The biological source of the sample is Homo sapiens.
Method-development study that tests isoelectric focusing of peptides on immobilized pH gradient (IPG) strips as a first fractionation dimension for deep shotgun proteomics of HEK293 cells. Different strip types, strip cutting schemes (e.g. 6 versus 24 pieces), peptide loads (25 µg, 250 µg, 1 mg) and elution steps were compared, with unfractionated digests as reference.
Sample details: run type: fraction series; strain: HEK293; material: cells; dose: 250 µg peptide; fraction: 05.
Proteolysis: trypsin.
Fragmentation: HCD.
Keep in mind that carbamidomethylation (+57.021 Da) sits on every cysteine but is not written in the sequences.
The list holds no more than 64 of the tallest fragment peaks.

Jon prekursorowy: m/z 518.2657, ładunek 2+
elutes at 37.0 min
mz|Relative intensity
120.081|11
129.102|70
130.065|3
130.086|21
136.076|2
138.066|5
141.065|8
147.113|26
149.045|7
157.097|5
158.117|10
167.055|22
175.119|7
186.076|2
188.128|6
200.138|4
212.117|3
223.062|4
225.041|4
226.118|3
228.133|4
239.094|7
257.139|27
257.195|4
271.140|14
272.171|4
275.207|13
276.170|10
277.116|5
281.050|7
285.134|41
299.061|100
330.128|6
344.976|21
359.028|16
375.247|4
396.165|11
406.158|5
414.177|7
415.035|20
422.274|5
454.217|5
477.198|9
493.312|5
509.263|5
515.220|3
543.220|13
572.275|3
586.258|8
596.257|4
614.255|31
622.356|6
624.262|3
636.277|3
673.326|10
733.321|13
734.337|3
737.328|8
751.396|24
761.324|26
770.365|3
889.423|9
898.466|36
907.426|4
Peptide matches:
* HFEEAFKK (99%)
PTMs: none
Intensity explained: 55%
Cleavages seen: 7 of 7
Source protein: Nuclear valosin-containing protein-like (NVL, O15381)
Species: Homo sapiens
Stretches of unproven order: none
Interpreted peaks: 120.081 (F immonium), 129.102 (y1-18), 130.086 (y1-17), 147.113 (y1), 257.139 (a2), 257.195 (y2-18), 275.207 (y2), 276.170 (FK internal), 277.116 (FE internal), 285.134 (b2), 330.128 (EEA internal), 396.165 (b3-18), 406.158 (FEE internal), 414.177 (b3), 422.274 (y3), 477.198 (FEEA internal), 493.312 (y4), 509.263 (prec-18^2), 515.220 (a4), 543.220 (b4), 586.258 (a5), 614.255 (b5), 622.356 (y5), 751.396 (y6), 761.324 (b6), 889.423 (b7), 898.466 (y7)